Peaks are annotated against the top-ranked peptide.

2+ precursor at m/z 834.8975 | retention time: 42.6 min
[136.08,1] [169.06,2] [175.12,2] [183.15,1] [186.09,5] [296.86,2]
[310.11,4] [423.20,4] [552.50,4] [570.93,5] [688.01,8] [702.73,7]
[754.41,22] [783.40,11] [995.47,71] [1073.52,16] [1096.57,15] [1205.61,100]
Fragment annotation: [(175.12, "y1 +R"), (783.40, "y7"), (995.47, "y9 +PD"), (1205.61, "y11 +PL"), (186.09, "b2 +GQ"), (169.06, "b2-NH3"), (136.08, "imm Y")]
Peptide call: GQYDPLPDSYSSALR
Confidence: probable
PTMs: none
Bonds covered: 5 of 14
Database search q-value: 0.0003
Protein: non-specific serine/threonine protein kinase (CHLRE_07g328850v5, A8IHF8)
Order not shown by the fragments: G1-Q2, Y3-D4, P5-L6, P7-D8, S9-L14

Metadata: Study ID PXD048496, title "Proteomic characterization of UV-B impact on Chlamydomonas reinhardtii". Derived from Chlamydomonas reinhardtii. Conditions of this sample: material: cells, membrane-enriched pellet; treatment: control (UV-B blocked); time: 16 h; medium: High Salt Medium. The sample was digested using trypsin. MS used: Q Exactive HF.